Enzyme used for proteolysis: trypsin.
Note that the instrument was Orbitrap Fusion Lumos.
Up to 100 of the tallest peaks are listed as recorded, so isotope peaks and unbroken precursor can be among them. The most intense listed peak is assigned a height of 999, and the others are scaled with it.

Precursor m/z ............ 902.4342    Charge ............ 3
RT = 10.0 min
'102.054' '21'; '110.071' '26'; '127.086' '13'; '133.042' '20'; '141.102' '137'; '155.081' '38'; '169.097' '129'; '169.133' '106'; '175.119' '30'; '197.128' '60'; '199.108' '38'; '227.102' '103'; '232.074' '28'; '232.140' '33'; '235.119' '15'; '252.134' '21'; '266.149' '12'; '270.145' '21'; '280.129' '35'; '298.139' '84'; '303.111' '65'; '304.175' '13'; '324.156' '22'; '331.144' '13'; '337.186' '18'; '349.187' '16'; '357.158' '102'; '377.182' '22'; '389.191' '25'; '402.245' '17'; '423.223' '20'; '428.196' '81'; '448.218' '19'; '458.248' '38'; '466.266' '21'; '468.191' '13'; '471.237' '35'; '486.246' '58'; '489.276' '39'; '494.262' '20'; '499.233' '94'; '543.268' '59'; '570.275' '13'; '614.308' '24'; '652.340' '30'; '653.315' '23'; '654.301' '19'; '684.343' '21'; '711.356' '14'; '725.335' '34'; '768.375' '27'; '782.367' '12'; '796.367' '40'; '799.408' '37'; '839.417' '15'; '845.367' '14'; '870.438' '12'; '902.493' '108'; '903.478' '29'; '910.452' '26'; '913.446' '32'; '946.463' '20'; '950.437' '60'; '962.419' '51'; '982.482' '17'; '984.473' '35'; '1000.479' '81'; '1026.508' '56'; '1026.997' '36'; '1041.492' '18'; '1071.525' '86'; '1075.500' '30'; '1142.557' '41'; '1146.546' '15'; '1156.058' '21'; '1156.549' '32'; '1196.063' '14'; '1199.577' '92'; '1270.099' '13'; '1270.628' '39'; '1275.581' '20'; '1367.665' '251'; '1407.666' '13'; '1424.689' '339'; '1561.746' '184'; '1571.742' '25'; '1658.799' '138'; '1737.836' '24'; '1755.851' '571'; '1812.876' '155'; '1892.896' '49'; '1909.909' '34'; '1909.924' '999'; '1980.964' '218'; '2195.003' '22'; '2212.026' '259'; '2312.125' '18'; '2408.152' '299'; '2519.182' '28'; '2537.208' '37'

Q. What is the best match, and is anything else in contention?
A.
1) APEPVC[+57.0215]AAPGPPHGPAGAASNFYSAVGR: 99%

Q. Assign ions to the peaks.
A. imm E at 102.054, imm H at 110.071, int PG-CO at 127.086, imm C(cam) at 133.042, a2 at 141.102, int PG at 155.081, b2 at 169.097, int PV-CO at 169.133, y1 at 175.119, int PV at 197.128, int PE-CO at 199.108, int PE at 227.102, int C[+57.0215]A at 232.074, y2 at 232.140, int PH at 235.119, int PGP at 252.134, a3 at 270.145, b3-H2O at 280.129, b3 at 298.139, int C[+57.0215]AA at 303.111, int PEP at 324.156, int VC[+57.0215]A at 331.144, int PGPP at 349.187, int PVC[+57.0215] at 357.158, b4-H2O at 377.182, int GPPH at 389.191, y4 at 402.245, int PEPV at 423.223, int PVC[+57.0215]A at 428.196, a5 at 466.266, int PGPPH at 486.246, y5 at 489.276, b5 at 494.262, int PVC[+57.0215]AA at 499.233, int PGPPHG at 543.268, y6 at 652.340, y14 2+ at 684.343, b17 2+ at 782.367, b8 at 796.367, y7 at 799.408, y8 at 913.446, y20-H2O 2+ at 946.463, b10 at 950.437, y9 at 1000.479, y22 2+ at 1026.508, y10 at 1071.525, y11 at 1142.557, y24 2+ at 1156.058, y25-NH3 2+ at 1196.063, y12 at 1199.577, y14 at 1367.665, y15-NH3 at 1407.666, y15 at 1424.689, y16 at 1561.746, y17 at 1658.799, y18-H2O at 1737.836, y18 at 1755.851, y19 at 1812.876, y20-NH3 at 1892.896, y20 at 1909.924, y21 at 1980.964, y23-NH3 at 2195.003, y23 at 2212.026, y25 at 2408.152, y26-H2O at 2519.182, y26 at 2537.208

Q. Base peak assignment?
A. m/z: 1909.924 | Ion: y20 | Description: the last 20 residues (PGPPHGPAGAASNFYSAVGR), charge 1+

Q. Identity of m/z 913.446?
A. Peak m/z 913.446 -> y8: the last 8 residues (NFYSAVGR), charge 1+.

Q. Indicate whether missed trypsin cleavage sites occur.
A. None present.